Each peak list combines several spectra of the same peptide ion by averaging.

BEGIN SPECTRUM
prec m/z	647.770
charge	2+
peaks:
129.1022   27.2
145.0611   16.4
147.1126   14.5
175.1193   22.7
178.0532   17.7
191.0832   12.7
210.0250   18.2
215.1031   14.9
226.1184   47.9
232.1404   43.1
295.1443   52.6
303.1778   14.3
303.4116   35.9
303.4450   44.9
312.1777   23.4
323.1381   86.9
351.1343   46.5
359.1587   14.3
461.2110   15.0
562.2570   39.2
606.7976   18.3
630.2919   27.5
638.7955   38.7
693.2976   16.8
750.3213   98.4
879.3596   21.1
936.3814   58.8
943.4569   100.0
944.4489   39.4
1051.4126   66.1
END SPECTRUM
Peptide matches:
1. GSVDGEGMTNN[+0.9840]GR (almost certain, 98%)
Modified residues: deamidation on N11
Calculated mass: 1293.5255 Da
Cleavages seen: 10 of 12
Residues whose order the peaks leave open: G1-S2, N10-N11
Matched peaks: 175.1193 y1, 232.1404 y2, 461.2110 y4, 562.2570 y5, 693.2976 y6, 750.3213 y7, 879.3596 y8, 936.3814 y9, 1051.4126 y10, 145.0611 b2, 359.1587 b4, 226.1184 b3-H2O, 215.1031 internal VD

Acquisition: This sample is of Escherichia coli origin. Precursors were fragmented using HCD.